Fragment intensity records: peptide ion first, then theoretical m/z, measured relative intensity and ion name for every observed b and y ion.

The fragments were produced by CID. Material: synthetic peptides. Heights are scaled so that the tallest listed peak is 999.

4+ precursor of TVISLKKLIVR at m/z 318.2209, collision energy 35
(175.12,9) = y1
(194.14,2) = y3(2+)
(201.12,58) = b2
(250.68,12) = y4(2+)
(252.85,1) = y6(3+)
(274.19,22) = y2
(290.55,25) = y7(3+)
(295.20,10) = b8(3+)
(332.90,4) = b9(3+)
(357.25,999) = y9(3+)
(365.92,3) = b10(3+)
(378.78,7) = y6(2+)
(385.76,4) = b7(2+)
(387.27,11) = y3
(390.28,350) = y10(3+)
(401.24,4) = b4
(435.32,37) = y7(2+)
(442.30,3) = b8(2+)
(478.83,71) = y8(2+)
(498.84,1) = b9(2+)
(500.36,7) = y4
(535.38,13) = y9(2+)
(548.38,1) = b10(2+)
(628.45,1) = y5

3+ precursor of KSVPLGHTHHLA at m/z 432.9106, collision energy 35
(158.10,1) = b3(2+)
(203.14,141) = y2
(216.13,15) = b2
(239.13,11) = y4(2+)
(263.17,19) = b5(2+)
(289.66,32) = y5(2+)
(315.20,28) = b3
(340.20,123) = y3
(358.19,143) = y6(2+)
(360.21,326) = b7(2+)
(386.70,80) = y7(2+)
(412.26,322) = b4
(443.24,46) = y8(2+)
(477.26,170) = y4
(479.27,158) = b9(2+)
(491.76,999) = y9(2+)
(525.34,134) = b5
(541.30,311) = y10(2+)
(547.80,675) = b10(2+)
(578.30,129) = y5
(582.36,48) = b6
(584.81,712) = y11(2+)
(715.36,16) = y6
(719.42,20) = b7
(772.38,32) = y7
(820.47,1) = b8
(885.47,1) = y8
(957.53,10) = b9
(982.52,34) = y9

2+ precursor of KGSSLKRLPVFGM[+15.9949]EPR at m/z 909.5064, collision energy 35
(272.17,854) = y2
(273.16,90) = b3
(401.21,36) = y3
(473.27,31) = b5
(484.31,23) = b9(2+)
(531.28,11) = y9(2+)
(548.25,7) = y4
(601.37,140) = b6
(605.27,61) = y5
(609.33,9) = y10(2+)
(635.89,13) = b12(2+)
(673.37,74) = y11(2+)
(709.40,50) = b13(2+)
(729.92,80) = y12(2+)
(752.34,100) = y6
(757.47,277) = b7
(773.92,266) = b14(2+)
(816.95,236) = y14(2+)
(822.45,84) = b15(2+)
(845.46,173) = y15(2+)
(851.41,126) = y7
(870.55,434) = b8
(948.46,194) = y8
(967.60,17) = b9
(1061.54,238) = y9
(1066.67,135) = b10
(1213.74,87) = b11
(1217.65,38) = y10
(1270.76,65) = b12
(1345.74,6) = y11
(1417.80,36) = b13
(1458.82,9) = y12
(1546.84,999) = b14
(1643.89,32) = b15
(1689.91,3) = y15

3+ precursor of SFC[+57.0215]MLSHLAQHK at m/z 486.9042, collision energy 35
(147.11,1) = y1
(235.11,54) = b2
(242.14,1) = y4(2+)
(284.17,4) = y2
(298.68,1) = y5(2+)
(367.21,12) = y6(2+)
(395.14,21) = b3
(410.72,29) = y7(2+)
(412.23,5) = y3
(432.18,5) = b7(2+)
(467.27,43) = y8(2+)
(524.24,24) = b9(2+)
(526.18,4) = b4
(532.79,114) = y9(2+)
(588.27,2) = b10(2+)
(596.35,9) = y5
(612.80,999) = y10(2+)
(639.26,3) = b5
(656.80,11) = b11(2+)
(686.34,13) = y11(2+)
(726.29,1) = b6
(733.41,2) = y6
(820.44,4) = y7
(863.35,2) = b7
(933.53,2) = y8
(976.44,1) = b8
(1047.47,1) = b9
(1064.57,1) = y9
(1175.53,2) = b10

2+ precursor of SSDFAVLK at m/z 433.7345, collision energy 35
(147.11,146) = y1
(175.07,246) = b2
(260.20,137) = y2
(290.10,77) = b3
(346.70,16) = y6(2+)
(359.27,56) = y3
(390.22,25) = y7(2+)
(430.30,1) = y4
(508.20,36) = b5
(577.37,232) = y5
(607.27,72) = b6
(692.40,999) = y6
(720.36,61) = b7
(779.43,65) = y7

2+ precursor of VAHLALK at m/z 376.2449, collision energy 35
(147.11,55) = y1
(171.11,86) = b2
(260.20,23) = y2
(291.19,999) = y5(2+)
(303.19,1) = b6(2+)
(308.17,95) = b3
(326.71,344) = y6(2+)
(331.23,68) = y3
(421.26,37) = b4
(444.32,147) = y4
(492.29,54) = b5
(581.38,394) = y5
(605.38,149) = b6
(652.41,112) = y6

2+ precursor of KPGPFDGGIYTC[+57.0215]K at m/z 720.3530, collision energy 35
(226.15,183) = b2
(283.18,21) = b3
(307.14,212) = y2
(371.18,53) = y6(2+)
(380.23,27) = b4
(408.19,176) = y3
(435.23,16) = b9(2+)
(457.21,37) = y8(2+)
(527.30,84) = b5
(530.74,18) = y9(2+)
(567.28,19) = b11(2+)
(571.25,258) = y4
(579.27,175) = y10(2+)
(607.78,126) = y11(2+)
(642.32,383) = b6
(647.30,242) = b12(2+)
(656.31,999) = y12(2+)
(684.34,216) = y5
(699.35,142) = b7
(741.36,92) = y6
(756.37,26) = b8
(798.38,650) = y7
(869.45,190) = b9
(913.41,124) = y8
(1032.51,222) = b10
(1060.48,36) = y9
(1133.56,160) = b11
(1157.53,202) = y10
(1214.55,602) = y11
(1293.59,155) = b12
(1311.60,144) = y12

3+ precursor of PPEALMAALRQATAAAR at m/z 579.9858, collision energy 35
(175.12,7) = y1
(195.11,13) = b2
(245.14,5) = y5(2+)
(246.16,4) = y2
(317.19,8) = y3
(324.16,30) = b3
(344.69,5) = y7(2+)
(388.23,8) = y4
(395.19,22) = b4
(422.74,18) = y8(2+)
(479.28,28) = y9(2+)
(489.28,34) = y5
(508.28,31) = b5
(514.80,94) = y10(2+)
(525.79,29) = b10(2+)
(550.32,150) = y11(2+)
(560.32,39) = y6
(589.82,9) = b11(2+)
(615.84,141) = y12(2+)
(625.34,14) = b12(2+)
(639.32,15) = b6
(672.38,96) = y13(2+)
(675.86,10) = b13(2+)
(688.37,39) = y7
(707.90,464) = y14(2+)
(710.35,17) = b7
(711.38,33) = b14(2+)
(746.90,33) = b15(2+)
(772.42,392) = y15(2+)
(781.39,16) = b8
(782.42,16) = b16(2+)
(820.95,999) = y16(2+)
(844.47,2) = y8
(894.48,8) = b9
(1028.60,5) = y10
(1050.58,3) = b10
(1178.64,1) = b11
(1249.67,1) = b12
(1350.72,1) = b13

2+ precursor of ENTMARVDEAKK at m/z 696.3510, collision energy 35
(244.09,17) = b2
(275.21,90) = y2
(345.14,46) = b3
(345.20,46) = y6(2+)
(346.24,222) = y3
(352.16,7) = b6(2+)
(423.25,9) = y7(2+)
(459.21,9) = b8(2+)
(475.29,390) = y4
(476.18,75) = b4
(524.28,71) = y9(2+)
(547.22,7) = b5
(559.25,69) = b10(2+)
(574.81,45) = y10(2+)
(590.31,60) = y5
(623.30,300) = b11(2+)
(689.38,86) = y6
(703.32,38) = b6
(802.39,75) = b7
(845.48,25) = y7
(916.52,68) = y8
(917.41,999) = b8
(1046.46,615) = b9
(1047.56,268) = y9
(1117.49,924) = b10
(1148.61,46) = y10
(1245.59,619) = b11
(1262.65,7) = y11

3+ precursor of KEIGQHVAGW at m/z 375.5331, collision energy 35
(186.12,10) = b3(2+)
(205.10,293) = y1
(258.14,8) = b2
(262.12,207) = y2
(278.66,12) = b5(2+)
(285.15,8) = y5(2+)
(333.16,37) = y3
(347.19,164) = b6(2+)
(349.17,9) = y6(2+)
(371.23,3) = b3
(377.69,1) = y7(2+)
(396.72,63) = b7(2+)
(432.22,388) = y4
(432.24,388) = b8(2+)
(434.23,11) = y8(2+)
(460.75,999) = b9(2+)
(498.75,140) = y9(2+)
(556.31,6) = b5
(569.28,6) = y5
(693.37,10) = b6
(697.34,1) = y6
(754.36,4) = y7
(792.44,9) = b7
(867.45,2) = y8